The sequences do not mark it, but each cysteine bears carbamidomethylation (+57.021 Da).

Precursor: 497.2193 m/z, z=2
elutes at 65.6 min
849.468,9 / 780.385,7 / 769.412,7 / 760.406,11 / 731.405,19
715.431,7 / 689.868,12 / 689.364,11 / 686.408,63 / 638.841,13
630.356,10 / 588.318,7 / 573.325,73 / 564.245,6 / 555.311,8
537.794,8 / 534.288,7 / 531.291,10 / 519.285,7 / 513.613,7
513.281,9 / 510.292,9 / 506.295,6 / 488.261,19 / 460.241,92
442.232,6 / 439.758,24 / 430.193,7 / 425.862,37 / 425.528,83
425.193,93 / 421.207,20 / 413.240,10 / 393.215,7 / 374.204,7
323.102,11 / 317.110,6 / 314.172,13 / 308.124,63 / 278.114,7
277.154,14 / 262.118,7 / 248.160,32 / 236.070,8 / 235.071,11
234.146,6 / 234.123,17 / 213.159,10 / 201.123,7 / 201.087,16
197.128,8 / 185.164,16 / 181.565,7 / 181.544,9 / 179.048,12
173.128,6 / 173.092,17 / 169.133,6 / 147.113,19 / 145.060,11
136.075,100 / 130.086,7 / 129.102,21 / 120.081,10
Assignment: SGGDILQSGC, 0.80
Fragment matches:
| m/z | ion |
|---|---|
| 179.048 | y1 |
| 323.102 | y3 |
| 145.060 | b2 |
| 236.070 | y2 |
| 430.193 | b5 |
| 564.245 | y5 |
| 317.110 | b4 |

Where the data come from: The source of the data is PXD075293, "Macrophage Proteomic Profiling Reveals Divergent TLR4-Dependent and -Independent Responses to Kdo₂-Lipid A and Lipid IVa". The origin of the sample is Mus musculus. The sample: strain: immortalized bone-marrow-derived macrophages (iBMDM); material: cells; genotype: wild type; treatment: Pam3CSK4 priming then transfected Kdo2-lipid A (double stimulation); time: 6 h priming then 24 h transfection. Proteolysis: trypsin. Instrument and fragmentation method: LTQ Orbitrap Elite, HCD.